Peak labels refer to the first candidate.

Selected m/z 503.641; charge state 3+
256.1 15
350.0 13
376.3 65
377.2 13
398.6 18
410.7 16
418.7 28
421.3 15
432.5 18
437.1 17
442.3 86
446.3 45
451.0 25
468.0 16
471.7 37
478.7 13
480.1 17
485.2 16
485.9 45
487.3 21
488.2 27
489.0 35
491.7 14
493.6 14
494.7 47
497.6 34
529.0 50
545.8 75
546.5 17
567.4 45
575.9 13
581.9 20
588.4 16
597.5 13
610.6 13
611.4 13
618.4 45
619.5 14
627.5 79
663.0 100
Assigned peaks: [(376.3, "y1 +K[TMT6plex]"), (618.4, "y3 +LE"), (545.8, "y5^2 +DK[TMT6plex]"), (627.5, "y6^2 +Y"), (663.0, "y7^2 +A"), (442.3, "y7^3"), (256.1, "b3 +ALA"), (446.3, "b6^2 +YDK[TMT6plex]"), (567.4, "b8^2 +LE"), (487.3, "y2-18"), (488.2, "y4^2 or y2-17"), (497.6, "parent-18^3"), (377.2, "y1 isotope"), (619.5, "y3 isotope")]
Rank 1: ALAYDK[TMT6plex]LEK[TMT6plex]
How sure: 99%
Other possibilities: none found
Mods: a TMT 6/10/11-plex tag on K6 and a TMT 6/10/11-plex tag on K9; Calculated mass: 1507.9016 Da; Intensity explained: 54%; Bonds covered: 5 of 8; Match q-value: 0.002; Protein match: Myosin-10 (MYH10, P35580); Position in protein: 1412-1420; Organism: Homo sapiens

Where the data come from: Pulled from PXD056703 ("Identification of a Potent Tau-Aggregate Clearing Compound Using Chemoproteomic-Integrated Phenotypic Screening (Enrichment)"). Sample origin: Homo sapiens. Protein digestion was performed with trypsin. MS/MS on Orbitrap Fusion Lumos, fragmentation by CID. MS2 resolution: low (0.5 m/z tolerance).